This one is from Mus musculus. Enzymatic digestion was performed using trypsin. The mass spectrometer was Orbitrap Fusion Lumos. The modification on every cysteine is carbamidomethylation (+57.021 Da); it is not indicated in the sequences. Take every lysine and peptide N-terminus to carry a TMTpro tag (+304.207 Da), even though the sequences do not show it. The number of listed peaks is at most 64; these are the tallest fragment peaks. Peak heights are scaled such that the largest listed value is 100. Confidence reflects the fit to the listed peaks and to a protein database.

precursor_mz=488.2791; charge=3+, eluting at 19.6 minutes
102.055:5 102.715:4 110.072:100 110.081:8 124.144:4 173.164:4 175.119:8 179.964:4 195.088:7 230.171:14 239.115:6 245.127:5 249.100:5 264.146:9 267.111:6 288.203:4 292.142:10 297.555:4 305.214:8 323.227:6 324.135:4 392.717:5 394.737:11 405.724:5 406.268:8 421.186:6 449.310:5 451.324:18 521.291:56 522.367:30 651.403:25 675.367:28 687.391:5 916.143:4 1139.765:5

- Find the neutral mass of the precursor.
  Multiplying (m/z − 1.00728) by 3 gives a neutral mass of 1461.815 Da.

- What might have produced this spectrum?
  TDPGHEAK
Chance of being right: 99%

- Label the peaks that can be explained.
  imm. E at 102.06; imm. H at 110.07; int. GH at 195.09; int. HE-CO at 239.12; int. HE-H2O at 249.10; int. HE at 267.11; int. PGH at 292.14; whole tag at 305.21; int. GHE at 324.14; y4++ at 394.74; b1+ at 406.27; int. PGHE at 421.19; y1+ at 451.32; b2+ at 521.29; y2+ at 522.37; y3+ at 651.40; b4+ at 675.37

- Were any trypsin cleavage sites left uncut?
  No missed cleavages.

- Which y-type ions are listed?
  y1, y2, y3 and y4.

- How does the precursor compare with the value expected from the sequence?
  The calculated value is m/z 488.2764, and the resulting error is +5.6 ppm.

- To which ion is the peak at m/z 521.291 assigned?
  What appears at m/z 521.291 is b2+, namely the first 2 residues (TD), charge 1+.